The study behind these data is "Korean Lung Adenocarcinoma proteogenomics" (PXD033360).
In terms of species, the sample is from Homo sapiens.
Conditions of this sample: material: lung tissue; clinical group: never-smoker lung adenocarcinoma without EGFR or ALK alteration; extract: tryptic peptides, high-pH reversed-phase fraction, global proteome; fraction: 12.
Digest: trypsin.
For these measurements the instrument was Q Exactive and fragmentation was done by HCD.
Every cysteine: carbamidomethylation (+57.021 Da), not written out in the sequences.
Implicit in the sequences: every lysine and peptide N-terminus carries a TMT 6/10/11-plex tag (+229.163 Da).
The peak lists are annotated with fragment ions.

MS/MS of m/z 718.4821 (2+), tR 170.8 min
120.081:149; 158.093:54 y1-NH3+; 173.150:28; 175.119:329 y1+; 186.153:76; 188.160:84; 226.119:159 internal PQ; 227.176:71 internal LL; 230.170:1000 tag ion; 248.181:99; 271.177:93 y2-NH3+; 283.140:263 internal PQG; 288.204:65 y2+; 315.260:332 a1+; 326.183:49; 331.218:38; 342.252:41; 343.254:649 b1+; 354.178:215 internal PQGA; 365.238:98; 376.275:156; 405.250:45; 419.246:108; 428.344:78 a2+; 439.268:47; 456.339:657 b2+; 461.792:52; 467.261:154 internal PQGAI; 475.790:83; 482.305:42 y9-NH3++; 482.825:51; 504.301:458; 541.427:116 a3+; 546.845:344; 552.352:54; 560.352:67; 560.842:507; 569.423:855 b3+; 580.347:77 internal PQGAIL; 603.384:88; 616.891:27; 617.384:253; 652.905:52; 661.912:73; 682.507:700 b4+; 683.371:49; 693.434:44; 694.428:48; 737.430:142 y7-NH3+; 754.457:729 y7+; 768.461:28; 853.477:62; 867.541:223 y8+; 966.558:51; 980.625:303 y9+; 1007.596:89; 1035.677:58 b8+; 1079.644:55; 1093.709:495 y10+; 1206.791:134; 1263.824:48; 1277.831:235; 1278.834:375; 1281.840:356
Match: LLLIPQGAILR, 99%
PTMs: only the fixed ones
Elemental formula: C65[13C]4H123N16[15N]O15
Share of listed intensity explained: 63%
Bonds covered: 7 of 10
Taxon: Homo sapiens
Observed mass: 1434.950 Da